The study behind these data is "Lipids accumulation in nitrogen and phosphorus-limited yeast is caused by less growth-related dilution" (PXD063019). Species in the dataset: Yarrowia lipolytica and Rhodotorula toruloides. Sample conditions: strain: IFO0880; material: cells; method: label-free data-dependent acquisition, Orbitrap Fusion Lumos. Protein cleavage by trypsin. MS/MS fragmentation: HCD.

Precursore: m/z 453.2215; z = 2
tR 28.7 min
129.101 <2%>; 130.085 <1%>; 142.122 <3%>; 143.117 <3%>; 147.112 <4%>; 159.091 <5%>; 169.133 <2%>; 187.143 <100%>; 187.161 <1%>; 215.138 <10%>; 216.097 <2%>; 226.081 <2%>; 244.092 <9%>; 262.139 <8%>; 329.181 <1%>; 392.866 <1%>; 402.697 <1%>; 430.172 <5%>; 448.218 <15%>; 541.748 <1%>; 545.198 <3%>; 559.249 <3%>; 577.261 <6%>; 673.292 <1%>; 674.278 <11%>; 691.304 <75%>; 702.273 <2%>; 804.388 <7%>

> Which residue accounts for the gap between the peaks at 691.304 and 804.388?
It works out to 113.084, which fits leucine or isoleucine (L/I) (residue mass 113.084).

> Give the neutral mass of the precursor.
Computed: 904.428 Da. Method: (m/z − 1.00728) × 2.

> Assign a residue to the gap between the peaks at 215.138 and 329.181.
Gap 114.043: asparagine (N), residue mass 114.043.

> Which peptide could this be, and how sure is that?
TINEWDK, secure

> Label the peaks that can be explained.
| m/z | ion |
|---|---|
| 129.101 | y1-H2O |
| 130.085 | y1-NH3 |
| 147.112 | y1 |
| 159.091 | imm(W) |
| 187.143 | a2 |
| 215.138 | b2 |
| 216.097 | internal NE-CO |
| 226.081 | internal NE-H2O |
| 244.092 | internal NE |
| 262.139 | y2 |
| 329.181 | b3 |
| 402.697 | y6 2+ |
| 430.172 | internal NEW |
| 448.218 | y3 |
| 545.198 | internal NEWD |
| 559.249 | y4-H2O |
| 577.261 | y4 |
| 673.292 | y5-H2O |
| 674.278 | y5-NH3 |
| 691.304 | y5 |
| 804.388 | y6 |

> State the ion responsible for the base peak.
m/z 187.143 represents a2, namely the first 2 residues (TI), charge 1+, minus CO.

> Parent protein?
Carbamoyl phosphate synthase arginine-specific small chain (RHTO0S_06e07536g, A0A061AWE6, Rhodotorula toruloides), residues 286 to 292 (shared; other genes: 2).